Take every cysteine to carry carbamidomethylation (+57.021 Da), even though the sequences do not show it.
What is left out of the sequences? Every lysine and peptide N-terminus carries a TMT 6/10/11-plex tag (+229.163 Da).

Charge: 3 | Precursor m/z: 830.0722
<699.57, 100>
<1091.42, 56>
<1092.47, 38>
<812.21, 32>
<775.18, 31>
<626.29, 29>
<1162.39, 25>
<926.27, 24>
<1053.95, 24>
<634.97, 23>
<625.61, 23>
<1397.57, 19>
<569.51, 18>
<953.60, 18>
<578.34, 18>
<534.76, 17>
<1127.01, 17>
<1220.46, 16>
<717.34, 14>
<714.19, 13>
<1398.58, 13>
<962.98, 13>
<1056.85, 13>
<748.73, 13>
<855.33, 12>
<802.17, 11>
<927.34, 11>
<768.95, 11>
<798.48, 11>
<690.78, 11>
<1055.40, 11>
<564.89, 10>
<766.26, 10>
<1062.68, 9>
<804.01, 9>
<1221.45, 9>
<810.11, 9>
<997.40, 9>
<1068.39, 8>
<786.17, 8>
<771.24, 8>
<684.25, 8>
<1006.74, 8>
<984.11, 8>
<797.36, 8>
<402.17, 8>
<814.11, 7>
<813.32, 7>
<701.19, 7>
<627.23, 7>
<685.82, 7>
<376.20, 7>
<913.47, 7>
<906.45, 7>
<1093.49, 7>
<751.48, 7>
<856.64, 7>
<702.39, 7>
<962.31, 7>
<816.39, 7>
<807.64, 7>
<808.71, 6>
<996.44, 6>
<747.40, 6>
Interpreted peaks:
751.48: y7
1091.42: y11
1220.46: y12
402.17: b2
714.19: b6
771.24: b7
997.40: b9
1068.39: b10
578.34: b11++
634.97: b12++
1397.57: b13
699.57: b13++
812.21: b16++
962.31: b19++
1062.68: b21++
1127.01: b22++
1162.39: b23++
953.60: b19-H2O++
1092.47: y11 13C
1221.45: y12 13C
1398.58: b13 13C
Proposed peptides: {"GDPSGAGPEASLEPGADSVSLQAF": "90%"}
Elemental formula: C104[13C]4H167N26[15N]O40
Precursor error: -0.8 ppm
Intensity explained: 48%
Bonds covered: 14 of 23
From protein: RNA-binding protein 10 (RBM10, A0A0B8RZ78)
Measured neutral mass: 2487.195 Da
Cleavage: one end was not made by the enzyme
Residues whose order the peaks leave open: G1-D2, P3-A6, P8-E9, P14-A16, S18-V19, S20-L21

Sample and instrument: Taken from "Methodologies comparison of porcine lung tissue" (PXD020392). Origin (species): Sus scrofa domesticus. Sample details: material: lung tissue; tmt mix: control and hydrogen sulfide inhalation lung samples; fraction: fraction 4. Proteolysis: trypsin. Acquisition details: instrument Orbitrap Fusion Lumos, fragmentation CID. Expect fragment mass errors of up to 0.5 m/z.